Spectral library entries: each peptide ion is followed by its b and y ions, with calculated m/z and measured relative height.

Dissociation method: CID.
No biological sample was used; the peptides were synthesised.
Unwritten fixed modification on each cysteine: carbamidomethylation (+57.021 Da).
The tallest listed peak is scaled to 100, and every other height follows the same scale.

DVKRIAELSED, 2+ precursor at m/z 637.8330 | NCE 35
215.103/4 = b2;
263.087/4 = y2;
306.695/1 = b5++;
342.214/1 = b6++;
343.198/2 = b3;
350.119/11 = y3;
406.735/3 = b7++;
463.203/19 = y4;
466.738/1 = y8++;
499.299/10 = b4;
506.793/10 = b9++;
530.785/23 = y9++;
571.314/50 = b10++;
580.320/100 = y10++;
592.246/14 = y5;
612.383/12 = b5;
663.283/2 = y6;
683.420/26 = b6;
776.367/5 = y7;
812.462/35 = b7;
925.547/47 = b8;
932.468/9 = y8;
1012.579/11 = b9;
1060.563/4 = y9

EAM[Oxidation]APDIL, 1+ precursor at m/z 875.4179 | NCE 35
348.122/2 = b3;
419.159/5 = b4;
457.266/36 = y4;
516.212/2 = b5;
528.303/9 = y5;
631.239/4 = b6;
675.338/14 = y6;
744.323/100 = b7

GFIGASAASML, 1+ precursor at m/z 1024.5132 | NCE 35
446.240/2 = b5;
492.249/3 = y5;
533.272/8 = b6;
579.281/5 = y6;
604.309/14 = b7;
650.318/3 = y7;
675.346/26 = b8;
707.339/5 = y8;
762.378/45 = b9;
820.423/11 = y9;
893.419/100 = b10

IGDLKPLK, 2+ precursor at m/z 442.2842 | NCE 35
147.113/9 = y1;
171.113/9 = b2;
260.197/2 = y2;
286.140/31 = b3;
299.718/17 = y5++;
357.250/72 = y3;
385.742/100 = y7++;
399.224/10 = b4;
485.345/21 = y4;
527.319/6 = b5;
598.429/30 = y5;
624.372/4 = b6;
713.456/29 = y6;
737.456/32 = b7;
770.477/56 = y7

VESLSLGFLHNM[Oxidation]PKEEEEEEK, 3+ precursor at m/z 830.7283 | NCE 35
276.155/2 = y2;
316.150/3 = b3;
405.198/2 = y3;
429.234/2 = b4;
516.266/3 = b5;
525.235/1 = y8++;
534.241/2 = y4;
542.295/1 = b10++;
573.762/4 = y9++;
599.317/2 = b11++;
629.350/3 = b6;
647.279/3 = y10++;
663.283/3 = y5;
672.834/9 = b12++;
686.372/2 = b7;
704.301/12 = y11++;
721.361/4 = b13++;
772.830/24 = y12++;
785.408/3 = b14++;
792.326/9 = y6;
849.930/3 = b15++;
902.907/21 = y14++;
914.451/2 = b16++;
921.368/3 = y7;
931.417/100 = y15++;
946.524/2 = b9;
978.972/3 = b17++;
987.959/41 = y16++;
1031.475/71 = y17++;
1043.494/4 = b18++;
1049.463/2 = y8;
1083.583/4 = b10;
1088.017/9 = y18++;
1108.015/9 = b19++;
1131.533/75 = y19++;
1146.516/18 = y9;
1172.536/7 = b20++;
1196.055/7 = y20++;
1197.626/2 = b11;
1293.552/1 = y10;
1344.662/5 = b12;
1407.594/1 = y11

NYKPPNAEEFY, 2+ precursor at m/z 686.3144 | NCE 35
278.114/24 = b2;
329.150/32 = y2;
406.208/18 = b3;
457.722/4 = b8++;
458.192/5 = y3;
503.261/2 = b4;
522.243/35 = b9++;
547.761/1 = y9++;
587.235/53 = y4;
595.777/91 = b10++;
629.293/11 = y10++;
658.272/4 = y5;
714.357/5 = b6;
785.394/22 = b7;
869.368/2 = y7;
914.437/21 = b8;
966.420/100 = y8;
1043.479/66 = b9;
1094.515/48 = y9;
1190.548/11 = b10

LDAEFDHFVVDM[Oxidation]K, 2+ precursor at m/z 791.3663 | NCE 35
294.148/38 = y2;
300.155/3 = b3;
409.175/15 = y3;
429.198/5 = b4;
508.244/16 = y4;
576.266/3 = b5;
577.271/7 = y9++;
607.312/10 = y5;
641.792/7 = y10++;
644.796/3 = b11++;
677.311/92 = y11++;
691.293/8 = b6;
718.314/3 = b12++;
734.824/13 = y12++;
754.380/18 = y6;
828.352/13 = b7;
891.439/18 = y7;
975.421/16 = b8;
1006.466/18 = y8;
1074.489/34 = b9;
1153.535/18 = y9;
1173.557/39 = b10;
1282.577/3 = y10;
1288.584/100 = b11;
1353.614/3 = y11;
1435.620/8 = b12

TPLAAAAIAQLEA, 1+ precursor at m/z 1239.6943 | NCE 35
525.303/2 = b6;
596.340/9 = b7;
709.424/27 = b8;
780.461/16 = b9;
908.520/36 = b10;
1021.604/100 = b11;
1150.647/83 = b12

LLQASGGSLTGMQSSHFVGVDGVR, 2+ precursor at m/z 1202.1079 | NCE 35
355.234/3 = b3;
426.271/3 = b4;
446.236/13 = y4;
545.304/4 = y5;
570.325/2 = b6;
602.326/71 = y6;
627.346/3 = b7;
701.394/50 = y7;
714.378/6 = b8;
738.357/3 = y14++;
788.880/4 = y15++;
827.462/9 = b9;
845.422/3 = y16++;
848.462/68 = y8;
851.914/1 = b17++;
888.939/6 = y17++;
901.449/5 = b18++;
917.449/15 = y18++;
928.510/10 = b10;
929.959/4 = b19++;
945.960/24 = y19++;
985.531/62 = b11;
989.476/39 = y20++;
1024.995/45 = y21++;
1037.007/3 = b21++;
1065.518/2 = b22++;
1072.553/54 = y10;
1089.024/29 = y22++;
1115.052/7 = b23++;
1116.572/9 = b12;
1145.566/19 = y23++;
1159.585/75 = y11;
1244.630/9 = b13;
1287.644/46 = y12;
1331.662/6 = b14;
1418.694/32 = b15;
1475.706/100 = y14;
1555.753/35 = b16;
1576.754/83 = y15;
1689.838/23 = y16;
1702.822/36 = b17;
1776.870/13 = y17;
1801.890/73 = b18;
1833.891/10 = y18;
1858.912/5 = b19;
1890.913/20 = y19;
1957.980/22 = b20;
1977.945/13 = y20

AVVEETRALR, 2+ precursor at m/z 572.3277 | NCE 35
171.113/10 = b2;
175.119/33 = y1;
270.181/10 = b3;
288.203/6 = y2;
308.698/54 = y5++;
359.240/24 = y3;
373.219/43 = y6++;
393.211/2 = b7++;
399.224/6 = b4;
428.730/6 = b8++;
437.741/5 = y7++;
485.272/2 = b9++;
487.275/38 = y8++;
515.341/5 = y4;
528.266/10 = b5;
536.809/14 = y9++;
616.389/22 = y5;
745.432/6 = y6;
785.415/19 = b7;
856.452/16 = b8;
874.474/13 = y7;
969.536/100 = b9;
973.543/6 = y8

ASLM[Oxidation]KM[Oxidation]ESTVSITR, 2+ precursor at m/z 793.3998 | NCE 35
276.167/14 = y2;
389.251/43 = y3;
419.196/14 = b4;
476.283/71 = y4;
547.291/14 = b5;
584.306/14 = y10++;
657.823/43 = y11++;
676.399/29 = y6;
714.365/43 = y12++;
757.881/29 = y13++;
763.431/100 = y7;
823.369/14 = b7;
892.473/57 = y8;
1039.509/86 = y9;
1110.517/14 = b10;
1167.604/43 = y10